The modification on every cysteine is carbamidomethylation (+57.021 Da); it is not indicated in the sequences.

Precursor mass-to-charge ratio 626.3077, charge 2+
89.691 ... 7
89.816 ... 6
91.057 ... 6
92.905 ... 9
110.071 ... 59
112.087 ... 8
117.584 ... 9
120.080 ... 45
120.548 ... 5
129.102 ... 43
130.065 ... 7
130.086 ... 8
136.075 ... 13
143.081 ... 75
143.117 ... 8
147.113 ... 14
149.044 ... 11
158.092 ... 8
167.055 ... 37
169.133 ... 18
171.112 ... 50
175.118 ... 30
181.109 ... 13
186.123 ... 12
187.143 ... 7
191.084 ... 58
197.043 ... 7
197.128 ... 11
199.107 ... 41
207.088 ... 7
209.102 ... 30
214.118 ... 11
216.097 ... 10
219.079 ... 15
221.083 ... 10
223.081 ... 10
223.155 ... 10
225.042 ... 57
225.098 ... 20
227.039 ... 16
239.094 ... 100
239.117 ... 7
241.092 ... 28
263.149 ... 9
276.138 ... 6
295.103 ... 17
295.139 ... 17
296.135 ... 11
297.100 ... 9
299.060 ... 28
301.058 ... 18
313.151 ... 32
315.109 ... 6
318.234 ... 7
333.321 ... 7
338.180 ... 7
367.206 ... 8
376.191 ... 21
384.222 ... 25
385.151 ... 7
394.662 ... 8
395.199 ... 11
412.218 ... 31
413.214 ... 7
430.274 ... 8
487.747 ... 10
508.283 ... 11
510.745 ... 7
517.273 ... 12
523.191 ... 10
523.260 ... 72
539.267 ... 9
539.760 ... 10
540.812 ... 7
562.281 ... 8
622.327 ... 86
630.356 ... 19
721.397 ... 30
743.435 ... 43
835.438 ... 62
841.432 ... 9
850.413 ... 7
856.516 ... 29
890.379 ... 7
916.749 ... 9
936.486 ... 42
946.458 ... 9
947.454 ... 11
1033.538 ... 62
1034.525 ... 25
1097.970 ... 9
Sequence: SMPTNVVFGGSR, probability 0.99
Modified residues: none | Elemental formula: C53H86N16O17S | Mass error: -5.5 ppm | Explained intensity: 34% | Bond coverage: 8 of 11 | Source protein: Putative P-loop guanosine triphosphatase, CobW-like (NITMOv2_3444, A0A0K2GFW2) | Location: 202-213 | Organism: Nitrospira moscoviensis
Ion assignments: 112.087 [imm. R-17], 120.080 [imm. F], 158.092 [y1-17], 175.118 [y1], 191.084 [a2], 219.079 [b2], 295.139 [int PTN-18], 313.151 [int PTN], 376.191 [y4], 412.218 [int PTNV], 517.273 [y10^2+], 523.260 [y5], 622.327 [y6], 721.397 [y7], 835.438 [y8], 936.486 [y9], 1033.538 [y10]

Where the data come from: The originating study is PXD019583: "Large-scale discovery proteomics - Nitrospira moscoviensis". The sample was prepared from Nitrospira moscoviensis. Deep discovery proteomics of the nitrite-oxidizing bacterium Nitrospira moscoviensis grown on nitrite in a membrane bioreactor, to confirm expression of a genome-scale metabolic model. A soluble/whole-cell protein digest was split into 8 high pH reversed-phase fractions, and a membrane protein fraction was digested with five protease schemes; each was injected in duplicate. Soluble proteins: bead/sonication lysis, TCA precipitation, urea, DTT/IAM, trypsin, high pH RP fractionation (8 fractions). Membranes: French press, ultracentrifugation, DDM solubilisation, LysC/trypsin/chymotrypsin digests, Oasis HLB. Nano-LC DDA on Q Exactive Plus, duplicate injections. Sample details: run type: fraction series; strain: M-1; genome: NZ_CP011801.1; material: cells; medium: NOB mineral salts medium with nitrite; setting: membrane bioreactor, steady state; extract: soluble protein fraction, high pH reversed-phase fractionated; fraction: high pH fraction 6. The protease used was trypsin.